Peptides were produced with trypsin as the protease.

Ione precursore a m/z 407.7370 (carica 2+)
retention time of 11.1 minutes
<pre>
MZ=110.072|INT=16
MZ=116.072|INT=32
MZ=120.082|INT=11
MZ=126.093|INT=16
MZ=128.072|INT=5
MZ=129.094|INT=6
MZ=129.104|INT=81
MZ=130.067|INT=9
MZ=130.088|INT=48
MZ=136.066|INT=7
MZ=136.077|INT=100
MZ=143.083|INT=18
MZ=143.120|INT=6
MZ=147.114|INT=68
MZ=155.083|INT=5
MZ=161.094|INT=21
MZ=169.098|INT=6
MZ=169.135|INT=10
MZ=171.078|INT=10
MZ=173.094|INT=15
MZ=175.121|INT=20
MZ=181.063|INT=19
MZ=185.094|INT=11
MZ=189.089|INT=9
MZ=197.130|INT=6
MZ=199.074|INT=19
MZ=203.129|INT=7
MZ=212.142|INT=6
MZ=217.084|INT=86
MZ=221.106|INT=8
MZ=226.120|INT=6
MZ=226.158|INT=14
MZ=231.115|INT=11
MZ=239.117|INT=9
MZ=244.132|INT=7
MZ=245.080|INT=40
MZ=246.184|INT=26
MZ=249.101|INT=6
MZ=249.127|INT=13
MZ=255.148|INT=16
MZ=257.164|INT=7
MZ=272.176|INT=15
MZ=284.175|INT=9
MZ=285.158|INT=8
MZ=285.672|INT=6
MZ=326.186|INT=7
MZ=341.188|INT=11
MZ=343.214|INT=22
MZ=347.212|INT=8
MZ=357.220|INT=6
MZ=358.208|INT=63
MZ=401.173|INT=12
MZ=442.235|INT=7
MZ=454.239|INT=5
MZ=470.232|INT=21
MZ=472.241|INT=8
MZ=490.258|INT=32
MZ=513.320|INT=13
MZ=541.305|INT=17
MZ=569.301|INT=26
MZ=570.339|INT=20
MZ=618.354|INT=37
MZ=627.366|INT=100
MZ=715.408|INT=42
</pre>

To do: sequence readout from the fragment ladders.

A precursor at m/z 407.7370 with charge 2+ means a neutral mass of 813.459 Da.

y ladder from the C-terminus, baseline water + proton = 19.018:
y1 147.114: +128.096 = K
y2 246.184: +99.070 = V
y4 490.258: +244.074 = a gap, perhaps D + E, or M(+15.99) + P
y5 618.354: +128.096 = K
y6 715.408: +97.054 = P
Subtract the last y ion from the whole peptide (MH+): 99.06 = V

b series (read from the N-terminus; start 1.007, a proton):
b2 197.130: +196.123 = a gap, perhaps P + V
b? 569.301: +372.171 = perhaps W + W
MH+ less water exceeds the last b ion by 227.16, corresponding to a gap, perhaps A + R, or K + V

So far the sequence reads VPK[244.074]VK, with masses in place of the unread parts.

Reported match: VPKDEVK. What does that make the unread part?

244.074 Da is DE, whose residues add up to 244.070.
Calculated mass 813.460 Da; observed 813.459 Da.

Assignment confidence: 0.98
Assignments:
147.114,y1
246.184,y2
490.258,y4
618.354,y5
715.408,y6
358.208,y6^2
197.130,b2
569.301,b5
129.104,y1-H2O
130.088,y1-NH3
357.220,y3-H2O
472.241,y4-H2O
169.135,a2
541.305,a5
341.188,internal PKD
470.232,internal PKDE